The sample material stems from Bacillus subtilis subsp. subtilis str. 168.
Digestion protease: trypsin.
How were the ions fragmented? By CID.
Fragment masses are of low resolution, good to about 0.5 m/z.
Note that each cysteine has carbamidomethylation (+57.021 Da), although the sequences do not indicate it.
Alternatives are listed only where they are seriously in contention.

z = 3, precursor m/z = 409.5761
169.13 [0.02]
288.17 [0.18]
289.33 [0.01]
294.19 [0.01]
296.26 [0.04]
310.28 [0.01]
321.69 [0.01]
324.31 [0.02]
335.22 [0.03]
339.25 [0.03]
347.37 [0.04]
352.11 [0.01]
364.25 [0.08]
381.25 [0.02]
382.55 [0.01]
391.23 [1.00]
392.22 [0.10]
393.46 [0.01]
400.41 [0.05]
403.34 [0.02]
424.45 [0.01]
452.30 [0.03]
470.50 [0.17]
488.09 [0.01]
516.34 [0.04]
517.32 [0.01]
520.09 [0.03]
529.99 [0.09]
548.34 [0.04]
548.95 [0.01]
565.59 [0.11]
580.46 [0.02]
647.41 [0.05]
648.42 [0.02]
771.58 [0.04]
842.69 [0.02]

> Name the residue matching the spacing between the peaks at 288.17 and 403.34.
Subtraction gives 115.17, which matches the residue mass of aspartate (D) (115.03).

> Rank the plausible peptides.
PAGIIKMLDLR
Match probability: 0.90

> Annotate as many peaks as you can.
y2: 288.17
b9++: 470.50
y10++: 565.59
y9++: 529.99
y5: 647.41
y4: 516.34
b7-H2O++: 347.37
b4: 339.25
b5: 452.30
y3: 403.34
y5++: 324.31
y5 isotope: 648.42
b6: 580.46
b2: 169.13
y4 isotope: 517.32

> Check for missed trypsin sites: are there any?
No cut occurred after K6, so the count is 1.

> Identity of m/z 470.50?
The peak at m/z 470.50 is b9++: the first 9 residues (PAGIIKMLD), charge 2+.